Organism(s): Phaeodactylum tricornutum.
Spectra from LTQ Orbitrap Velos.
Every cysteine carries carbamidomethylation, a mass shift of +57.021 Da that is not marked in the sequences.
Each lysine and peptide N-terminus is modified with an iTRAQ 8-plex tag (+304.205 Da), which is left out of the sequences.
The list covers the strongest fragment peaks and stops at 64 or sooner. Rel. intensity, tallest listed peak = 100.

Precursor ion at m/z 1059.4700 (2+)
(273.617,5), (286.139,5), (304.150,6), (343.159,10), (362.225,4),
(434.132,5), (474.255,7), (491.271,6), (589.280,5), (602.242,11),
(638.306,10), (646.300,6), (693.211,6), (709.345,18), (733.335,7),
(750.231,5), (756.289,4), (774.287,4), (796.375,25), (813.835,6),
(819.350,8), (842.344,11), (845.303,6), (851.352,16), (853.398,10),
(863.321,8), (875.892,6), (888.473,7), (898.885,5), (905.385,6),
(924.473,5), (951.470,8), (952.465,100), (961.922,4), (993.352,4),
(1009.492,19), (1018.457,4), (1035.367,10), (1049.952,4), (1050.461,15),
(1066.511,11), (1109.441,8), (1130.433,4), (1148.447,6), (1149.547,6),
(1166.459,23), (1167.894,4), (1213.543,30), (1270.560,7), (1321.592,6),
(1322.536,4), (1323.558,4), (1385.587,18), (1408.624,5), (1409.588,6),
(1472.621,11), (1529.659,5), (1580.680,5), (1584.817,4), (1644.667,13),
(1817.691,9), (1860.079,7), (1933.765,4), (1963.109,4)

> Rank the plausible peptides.
GEM[Oxidation]ASGVGGM[Oxidation]GDSGDGLGDI (almost certain)

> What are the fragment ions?
m/z 952.465: b7+
m/z 1213.543: b10+
m/z 796.375: b5+
m/z 1166.459: y13+
m/z 1009.492: b8+
m/z 1385.587: b12+
m/z 709.345: b4+
m/z 1050.461: p-H2O++
m/z 1644.667: b15+
m/z 1472.621: b13+
m/z 1066.511: b9+
m/z 343.159: GDGL internal
m/z 853.398: b6+
m/z 638.306: b3+
m/z 1109.441: y12+
m/z 474.255: y5+
m/z 733.335: y8+
m/z 1270.560: b11+
m/z 888.473: b7-CH4SO+
m/z 1409.588: y16+
m/z 491.271: b2+
m/z 905.385: y10+
m/z 1321.592: b12-CH4SO+
m/z 646.300: y7+
m/z 1148.447: y13-H2O+
m/z 1149.547: b10-CH4SO+
m/z 304.150: y3+
m/z 589.280: y6+
m/z 924.473: a7+
m/z 1529.659: b14+
m/z 286.139: y3-H2O+
m/z 1408.624: b13-CH4SO+
m/z 1580.680: b15-CH4SO+
m/z 1322.536: y15+
m/z 362.225: b1+
m/z 1323.558: y15+ M+1

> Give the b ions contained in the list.
b1, b2, b3, b4, b5, b6, b7, b8, b9, b10, b11, b12, b13, b14 and b15.

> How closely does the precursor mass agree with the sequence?
With a calculated m/z of 1059.4671, the error comes to +2.8 ppm.

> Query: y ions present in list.
y3, y5, y6, y7, y8, y10, y12, y13, y15 and y16.

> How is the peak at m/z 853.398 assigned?
Ion b6+ is the peak at m/z 853.398: the first 6 residues (GEMASG), charge 1+.